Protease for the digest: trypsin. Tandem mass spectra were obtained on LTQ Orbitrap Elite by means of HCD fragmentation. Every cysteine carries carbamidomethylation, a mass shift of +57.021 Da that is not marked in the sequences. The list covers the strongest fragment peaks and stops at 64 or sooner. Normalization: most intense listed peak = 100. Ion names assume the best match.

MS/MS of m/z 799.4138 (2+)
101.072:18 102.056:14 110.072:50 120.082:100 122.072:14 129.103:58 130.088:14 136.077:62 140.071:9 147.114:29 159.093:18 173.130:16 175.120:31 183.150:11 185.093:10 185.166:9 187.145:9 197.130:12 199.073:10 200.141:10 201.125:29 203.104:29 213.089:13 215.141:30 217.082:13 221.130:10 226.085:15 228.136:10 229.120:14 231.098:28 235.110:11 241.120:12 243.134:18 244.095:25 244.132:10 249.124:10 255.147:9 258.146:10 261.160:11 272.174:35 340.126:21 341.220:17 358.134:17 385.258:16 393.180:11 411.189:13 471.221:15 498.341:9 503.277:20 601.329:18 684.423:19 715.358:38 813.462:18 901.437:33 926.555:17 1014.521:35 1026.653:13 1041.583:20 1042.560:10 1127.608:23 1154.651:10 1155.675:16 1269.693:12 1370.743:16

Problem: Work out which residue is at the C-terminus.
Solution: R (arginine).

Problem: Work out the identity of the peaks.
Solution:
a1	102.056
W immonium	159.093
y1	175.120
b2-H2O	226.085
b2	244.095
b3-H2O	340.126
internal NLL	341.220
b4	471.221
y4	503.277
y6	715.358
y7	901.437
y8	1014.521
y9	1127.608

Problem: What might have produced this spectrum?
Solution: ENNLLLWPDAWAR
How sure: near certain, 99%

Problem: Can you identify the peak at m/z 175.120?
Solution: The m/z 175.120 peak is y1, meaning the last residue (R), charge 1+.

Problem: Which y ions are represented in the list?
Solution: y1, y4, y6, y7, y8 and y9.